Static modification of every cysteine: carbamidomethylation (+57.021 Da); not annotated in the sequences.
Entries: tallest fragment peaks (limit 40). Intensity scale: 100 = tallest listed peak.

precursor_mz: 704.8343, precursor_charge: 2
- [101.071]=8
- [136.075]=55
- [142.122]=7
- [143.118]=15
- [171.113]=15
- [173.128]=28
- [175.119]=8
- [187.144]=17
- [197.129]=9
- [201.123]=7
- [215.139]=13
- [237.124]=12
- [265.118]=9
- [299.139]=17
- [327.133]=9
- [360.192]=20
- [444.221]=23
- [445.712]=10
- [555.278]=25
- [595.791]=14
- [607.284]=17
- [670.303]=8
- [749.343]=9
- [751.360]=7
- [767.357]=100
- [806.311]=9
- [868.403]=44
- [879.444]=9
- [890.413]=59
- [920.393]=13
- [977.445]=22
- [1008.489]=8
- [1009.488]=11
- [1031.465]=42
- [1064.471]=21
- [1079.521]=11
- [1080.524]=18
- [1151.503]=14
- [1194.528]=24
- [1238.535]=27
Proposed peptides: no peptide assigned
Neutral mass: 1407.654 Da

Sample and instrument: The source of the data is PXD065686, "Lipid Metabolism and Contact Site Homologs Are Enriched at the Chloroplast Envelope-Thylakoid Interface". Species: Lathyrus oleraceus. Experimental condition: material: chloroplast membrane fraction; extract: sucrose gradient membrane fraction, in-gel tryptic digest. Digested with trypsin. The instrument was Orbitrap Eclipse.